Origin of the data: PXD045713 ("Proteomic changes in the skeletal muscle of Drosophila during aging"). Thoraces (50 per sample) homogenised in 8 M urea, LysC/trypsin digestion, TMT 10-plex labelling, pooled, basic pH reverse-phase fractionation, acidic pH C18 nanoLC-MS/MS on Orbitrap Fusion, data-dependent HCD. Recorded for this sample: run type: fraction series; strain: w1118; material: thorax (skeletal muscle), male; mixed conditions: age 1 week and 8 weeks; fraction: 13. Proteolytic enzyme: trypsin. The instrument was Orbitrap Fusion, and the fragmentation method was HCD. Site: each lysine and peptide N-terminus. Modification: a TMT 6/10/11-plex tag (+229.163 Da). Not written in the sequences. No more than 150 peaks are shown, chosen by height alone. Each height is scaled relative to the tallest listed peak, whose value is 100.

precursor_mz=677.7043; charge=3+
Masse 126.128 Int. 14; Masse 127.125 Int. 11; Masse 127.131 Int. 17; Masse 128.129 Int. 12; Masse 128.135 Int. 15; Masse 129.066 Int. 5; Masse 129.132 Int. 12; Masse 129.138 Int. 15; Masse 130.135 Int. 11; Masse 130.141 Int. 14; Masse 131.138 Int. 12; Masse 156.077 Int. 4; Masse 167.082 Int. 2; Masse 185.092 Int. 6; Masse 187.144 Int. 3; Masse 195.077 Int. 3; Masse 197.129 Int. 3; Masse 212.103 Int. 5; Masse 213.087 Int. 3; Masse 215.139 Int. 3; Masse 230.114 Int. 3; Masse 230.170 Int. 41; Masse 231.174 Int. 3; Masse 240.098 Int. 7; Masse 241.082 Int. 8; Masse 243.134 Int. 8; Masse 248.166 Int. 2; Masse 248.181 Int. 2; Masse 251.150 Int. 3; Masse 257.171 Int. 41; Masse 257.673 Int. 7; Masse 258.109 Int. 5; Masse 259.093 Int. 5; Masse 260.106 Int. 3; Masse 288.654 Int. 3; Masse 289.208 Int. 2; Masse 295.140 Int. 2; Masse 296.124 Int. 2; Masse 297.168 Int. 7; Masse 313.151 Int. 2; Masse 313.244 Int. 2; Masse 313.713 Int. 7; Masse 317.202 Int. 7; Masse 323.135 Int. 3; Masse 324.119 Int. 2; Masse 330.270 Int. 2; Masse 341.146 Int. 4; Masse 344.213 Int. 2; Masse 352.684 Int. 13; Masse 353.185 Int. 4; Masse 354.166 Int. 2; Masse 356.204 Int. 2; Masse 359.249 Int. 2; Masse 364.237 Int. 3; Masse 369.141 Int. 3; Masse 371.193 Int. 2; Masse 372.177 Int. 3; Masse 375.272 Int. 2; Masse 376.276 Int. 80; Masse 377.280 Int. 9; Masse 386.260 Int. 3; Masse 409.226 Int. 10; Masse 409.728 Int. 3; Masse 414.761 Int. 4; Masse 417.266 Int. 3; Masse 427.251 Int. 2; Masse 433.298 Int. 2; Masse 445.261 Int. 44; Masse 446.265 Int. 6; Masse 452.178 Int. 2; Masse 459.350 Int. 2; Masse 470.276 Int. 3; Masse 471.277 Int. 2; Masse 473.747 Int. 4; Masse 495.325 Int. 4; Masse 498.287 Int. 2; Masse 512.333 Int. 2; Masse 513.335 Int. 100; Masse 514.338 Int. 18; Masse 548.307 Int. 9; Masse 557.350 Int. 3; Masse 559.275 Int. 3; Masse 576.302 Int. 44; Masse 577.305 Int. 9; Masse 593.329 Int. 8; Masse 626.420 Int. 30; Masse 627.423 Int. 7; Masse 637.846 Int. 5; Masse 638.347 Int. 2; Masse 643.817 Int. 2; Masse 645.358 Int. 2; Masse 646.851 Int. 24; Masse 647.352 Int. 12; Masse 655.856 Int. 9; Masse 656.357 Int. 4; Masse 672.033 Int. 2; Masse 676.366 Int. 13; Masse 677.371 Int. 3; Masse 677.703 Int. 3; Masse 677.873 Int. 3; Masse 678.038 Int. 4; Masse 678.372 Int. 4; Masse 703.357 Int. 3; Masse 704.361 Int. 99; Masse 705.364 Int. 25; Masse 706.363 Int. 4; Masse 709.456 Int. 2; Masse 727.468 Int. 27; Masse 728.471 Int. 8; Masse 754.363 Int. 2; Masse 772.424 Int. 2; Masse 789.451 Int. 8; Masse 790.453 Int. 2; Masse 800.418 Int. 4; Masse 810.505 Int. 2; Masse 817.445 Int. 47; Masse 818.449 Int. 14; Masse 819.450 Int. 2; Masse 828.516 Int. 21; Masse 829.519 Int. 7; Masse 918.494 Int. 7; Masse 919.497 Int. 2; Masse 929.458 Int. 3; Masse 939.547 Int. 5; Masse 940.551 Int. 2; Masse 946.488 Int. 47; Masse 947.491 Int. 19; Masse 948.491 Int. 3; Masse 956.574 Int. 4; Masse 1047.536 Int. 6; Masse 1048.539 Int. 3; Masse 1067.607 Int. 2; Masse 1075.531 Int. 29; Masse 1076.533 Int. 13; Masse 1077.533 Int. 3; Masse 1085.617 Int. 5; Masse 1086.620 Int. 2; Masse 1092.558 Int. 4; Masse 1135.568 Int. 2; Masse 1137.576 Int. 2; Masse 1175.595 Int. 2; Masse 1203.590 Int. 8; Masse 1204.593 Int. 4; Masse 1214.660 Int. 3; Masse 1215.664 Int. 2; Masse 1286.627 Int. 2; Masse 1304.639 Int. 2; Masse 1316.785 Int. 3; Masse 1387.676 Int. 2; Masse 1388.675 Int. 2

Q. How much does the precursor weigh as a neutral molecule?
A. Subtract 1.00728 from the m/z and multiply the result by 3: 2030.091 Da.

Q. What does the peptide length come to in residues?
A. Residue count: 13.

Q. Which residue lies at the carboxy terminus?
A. Lysine, K.

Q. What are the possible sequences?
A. SQMQLEEQTTLHK - 99%

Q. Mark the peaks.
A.
y1 376.28
y2 513.34
y2^2+ 257.17
y3 626.42
y3^2+ 313.71
y4 727.47
y4^2+ 364.24
y5 828.52
y5^2+ 414.76
y6 956.57
y7 1085.62
y8 1214.66
b1 317.20
b2 445.26
b3 576.30
b4 704.36
b5 817.45
b6 946.49
b7 1075.53
b8 1203.59
b9 1304.64
y1-NH3 359.25
y2-H2O 495.33
y4-H2O 709.46
y5-H2O 810.51
y6-NH3 939.55
y6-NH3^2+ 470.28
y7-H2O 1067.61
y9-NH3^2+ 655.86
b2-H2O 427.25
b3-NH3 559.28
b5-NH3 800.42
b6-NH3 929.46
b9-H2O 1286.63
b10-H2O 1387.68
a1 289.21
a2 417.27
a3 548.31
a4 676.37
a5 789.45
a6 918.49
a7 1047.54
a8 1175.60
prec-NH3^3+ 672.03
prec^3+ 677.70
int(TL-CO) 187.14
int(TL-H2O) 197.13
int(QT-H2O) 212.10
int(TL) 215.14
int(QT) 230.11
int(EQ-H2O) 240.10
int(EE-H2O) 241.08
int(LE) 243.13
int(LH) 251.15
int(EQ) 258.11
int(EE) 259.09
int(QM) 260.11
int(QLE-H2O) 353.19
int(LEE-H2O) 354.17
int(QLE) 371.19
int(LEE) 372.18
cleaved tag 230.17
tag reporter 126.13
tag reporter 127.13
tag reporter 127.13
tag reporter 128.13
tag reporter 128.14
tag reporter 129.13
tag reporter 129.14
tag reporter 130.14
tag reporter 130.14
tag reporter 131.14
cleaved tag isotope 231.17
y2^2+ isotope 257.67
y1 isotope 377.28
b2 isotope 446.27
y2 isotope 514.34
b3 isotope 577.31
y3 isotope 627.42
y9-NH3^2+ isotope 656.36
a4 isotope 677.37
prec^3+ isotope 678.04
prec^3+ 2nd isotope 678.37
b4 isotope 705.36
b4 2nd isotope 706.36
y4 isotope 728.47
a5 isotope 790.45
b5 isotope 818.45
b5 2nd isotope 819.45
y5 isotope 829.52
a6 isotope 919.50
y6-NH3 isotope 940.55
b6 isotope 947.49
b6 2nd isotope 948.49
a7 isotope 1048.54
b7 isotope 1076.53
b7 2nd isotope 1077.53
y7 isotope 1086.62
b8 isotope 1204.59
y8 isotope 1215.66
b10-H2O isotope 1388.68

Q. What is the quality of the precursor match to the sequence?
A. theoretical_mz=677.7030; error=+1.9 ppm.

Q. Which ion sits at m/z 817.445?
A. The peak at m/z 817.445 is the ion b5, which here means the first 5 residues (SQMQL), charge 1+.